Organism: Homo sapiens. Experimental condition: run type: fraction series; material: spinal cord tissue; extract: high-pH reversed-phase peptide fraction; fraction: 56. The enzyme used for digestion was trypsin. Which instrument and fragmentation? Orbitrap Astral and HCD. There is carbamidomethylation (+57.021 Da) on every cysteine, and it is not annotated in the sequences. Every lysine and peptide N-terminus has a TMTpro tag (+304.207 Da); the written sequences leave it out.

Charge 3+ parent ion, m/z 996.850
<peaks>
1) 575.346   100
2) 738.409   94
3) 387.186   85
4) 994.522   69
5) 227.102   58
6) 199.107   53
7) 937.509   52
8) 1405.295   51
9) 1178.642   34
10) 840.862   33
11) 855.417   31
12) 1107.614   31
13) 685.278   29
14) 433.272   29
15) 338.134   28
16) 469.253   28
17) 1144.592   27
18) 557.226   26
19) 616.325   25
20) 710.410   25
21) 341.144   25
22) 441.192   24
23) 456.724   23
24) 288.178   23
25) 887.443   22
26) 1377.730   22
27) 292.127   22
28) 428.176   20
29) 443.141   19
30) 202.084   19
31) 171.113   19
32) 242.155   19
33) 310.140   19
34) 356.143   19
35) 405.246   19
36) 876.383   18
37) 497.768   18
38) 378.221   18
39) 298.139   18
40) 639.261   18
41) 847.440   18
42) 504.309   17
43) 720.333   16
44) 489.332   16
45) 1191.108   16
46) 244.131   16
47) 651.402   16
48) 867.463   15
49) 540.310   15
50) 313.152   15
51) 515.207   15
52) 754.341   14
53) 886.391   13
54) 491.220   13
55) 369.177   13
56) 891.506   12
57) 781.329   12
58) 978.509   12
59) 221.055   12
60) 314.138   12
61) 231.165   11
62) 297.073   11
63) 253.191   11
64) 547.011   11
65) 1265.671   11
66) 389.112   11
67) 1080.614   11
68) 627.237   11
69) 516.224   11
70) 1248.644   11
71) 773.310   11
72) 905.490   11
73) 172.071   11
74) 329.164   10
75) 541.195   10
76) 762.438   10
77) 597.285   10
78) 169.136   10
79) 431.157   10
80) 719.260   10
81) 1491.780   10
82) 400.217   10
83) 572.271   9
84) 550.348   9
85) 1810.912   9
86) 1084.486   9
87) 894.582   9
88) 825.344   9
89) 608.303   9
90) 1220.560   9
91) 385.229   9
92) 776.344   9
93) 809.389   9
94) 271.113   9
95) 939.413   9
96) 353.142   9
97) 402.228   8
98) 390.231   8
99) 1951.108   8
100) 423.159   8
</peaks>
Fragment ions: 387.186 is y4+, 516.224 is y5+, 1810.912 is y17+, 433.272 is b1+, 504.309 is b2+, 575.346 is b3+, 738.409 is b4+, 937.509 is b6+, 994.522 is b7+, 1107.614 is b8+, 1178.642 is b9+, 1265.671 is b10+, 1491.780 is b12+, 369.177 is y4-H2O+, 1248.644 is b10-NH3+, 710.410 is a4+, 298.139 is int. PEA, 338.134 is int. EPE-H2O, 341.144 is int. PEN, 356.143 is int. EPE, 428.176 is int. SPEN, 685.278 is int. PENSEQ
Matches:
- QAAYQAGLASPENSEQLIIALEPEAA (prob. 0.90)
Modifications: only the fixed ones | Calculated mass: 2987.5412 Da | Share of listed intensity explained: 37% | Bond coverage: 12 of 25 | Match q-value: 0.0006 | Source protein: Heat shock 70 kDa protein 12A (HSPA12A, O43301) | Position in protein: 217-242 | Organism: Homo sapiens | Precursor neutral mass: 2987.528 Da | Termini: one end was not made by the enzyme